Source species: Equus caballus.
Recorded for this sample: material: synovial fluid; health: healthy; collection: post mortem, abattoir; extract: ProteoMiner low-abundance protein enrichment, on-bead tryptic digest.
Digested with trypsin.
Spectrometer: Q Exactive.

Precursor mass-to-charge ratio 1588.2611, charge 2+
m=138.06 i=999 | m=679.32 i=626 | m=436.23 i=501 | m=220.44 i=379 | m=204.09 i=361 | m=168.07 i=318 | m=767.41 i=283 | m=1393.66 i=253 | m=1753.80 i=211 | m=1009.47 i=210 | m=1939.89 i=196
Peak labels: y3 +FNR at 436.23, y5 +QD at 679.32, y8 +SKD at 1009.47, y12 at 1393.66, y16 at 1753.80, y17 +W at 1939.89, b8 at 767.41
Suggested sequence: LAVTTHGSPC[+57.0215]LVWASSDAEALSKDQDFNR
Est. probability: 0.90
Monoisotopic mass: 3174.5040 Da | Mass error: +1.1 ppm | Share of listed intensity explained: 53% | Backbone bonds with an ion: 7 of 28 | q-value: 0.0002 | From protein: Prothrombin (F2, F7BFJ1) | Neutral mass: 3174.508 Da